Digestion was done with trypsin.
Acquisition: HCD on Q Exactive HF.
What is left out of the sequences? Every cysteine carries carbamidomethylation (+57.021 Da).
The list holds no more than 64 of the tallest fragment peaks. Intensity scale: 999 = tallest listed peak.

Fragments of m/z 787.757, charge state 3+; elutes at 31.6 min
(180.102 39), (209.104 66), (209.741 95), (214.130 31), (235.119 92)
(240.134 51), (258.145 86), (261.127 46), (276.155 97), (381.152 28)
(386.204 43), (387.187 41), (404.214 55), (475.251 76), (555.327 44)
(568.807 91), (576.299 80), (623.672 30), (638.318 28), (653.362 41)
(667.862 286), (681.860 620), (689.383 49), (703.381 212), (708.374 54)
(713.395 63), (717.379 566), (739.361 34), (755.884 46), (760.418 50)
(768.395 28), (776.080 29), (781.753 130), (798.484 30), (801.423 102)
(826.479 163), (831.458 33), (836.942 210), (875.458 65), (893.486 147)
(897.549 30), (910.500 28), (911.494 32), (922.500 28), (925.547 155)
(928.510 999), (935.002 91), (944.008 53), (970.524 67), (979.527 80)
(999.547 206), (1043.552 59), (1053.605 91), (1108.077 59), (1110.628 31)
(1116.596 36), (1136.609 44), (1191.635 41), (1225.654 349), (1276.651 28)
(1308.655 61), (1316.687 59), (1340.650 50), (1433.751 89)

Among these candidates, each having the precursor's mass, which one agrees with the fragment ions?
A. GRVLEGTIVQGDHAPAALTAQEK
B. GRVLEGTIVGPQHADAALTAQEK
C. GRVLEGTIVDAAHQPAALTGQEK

Result: A, GRVLEGTIVQGDHAPAALTAQEK.

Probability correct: 99%
Fragment ions: 276.155 = y2 | 404.214 = y3 | 475.251 = y4 | 576.299 = y5 | 689.383 = y6 | 760.418 = y7 | 831.458 = y8 | 928.510 = y9 | 999.547 = y10 | 1136.609 = y11 | 568.807 = y11 2+ | 1308.655 = y13 | 768.395 = y15 2+ | 875.458 = y17 2+ | 214.130 = b2 | 555.327 = b5 | 713.395 = b7 | 826.479 = b8 | 925.547 = b9 | 1053.605 = b10 | 1110.628 = b11 | 1225.654 = b12 | 681.860 = b13 2+ | 1433.751 = b14 | 717.379 = b14 2+ | 801.423 = b16 2+ | 836.942 = b17 2+ | 893.486 = b18 2+ | 944.008 = b19 2+ | 979.527 = b20 2+ | 1043.552 = b21 2+ | 1108.077 = b22 2+ | 258.145 = y2-H2O | 386.204 = y3-H2O | 387.187 = y3-NH3 | 910.500 = y9-H2O | 708.374 = b14-H2O 2+ | 935.002 = b19-H2O 2+ | 970.524 = b20-H2O 2+ | 798.484 = a8 | 897.549 = a9 | 781.753 = parent-H2O 3+ | 209.104 = internal HA | 240.134 = internal APA | 381.152 = internal GDHA